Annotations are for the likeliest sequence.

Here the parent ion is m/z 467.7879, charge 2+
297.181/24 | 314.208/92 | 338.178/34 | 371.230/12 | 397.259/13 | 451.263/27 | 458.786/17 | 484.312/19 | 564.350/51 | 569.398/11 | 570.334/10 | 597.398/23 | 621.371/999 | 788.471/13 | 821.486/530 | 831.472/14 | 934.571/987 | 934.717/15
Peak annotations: [(338.178, "y2 +YR"), (451.263, "y3 +L"), (564.350, "y4 +I"), (621.371, "y5 +G"), (821.486, "y6 +K[Lactyl]"), (314.208, "b2 +IK[Lactyl]"), (371.230, "b3 +G"), (484.312, "b4 +I"), (597.398, "b5 +L"), (297.181, "b2-NH3"), (569.398, "a5"), (458.786, "p-H2O^2"), (934.571, "p")]
Best candidate: IK[Lactyl]GILYR
Conf.: 0.75
Observed mass: 933.561 Da

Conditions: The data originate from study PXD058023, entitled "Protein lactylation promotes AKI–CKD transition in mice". The biological source of the sample is Mus musculus. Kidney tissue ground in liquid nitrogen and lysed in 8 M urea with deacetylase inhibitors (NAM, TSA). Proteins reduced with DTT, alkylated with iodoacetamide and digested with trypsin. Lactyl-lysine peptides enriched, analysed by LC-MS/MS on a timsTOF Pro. Recorded for this sample: material: kidney. Protease used: trypsin. What were the spectra measured on? timsTOF Pro. Note that fragments of known charge are reported as if singly charged.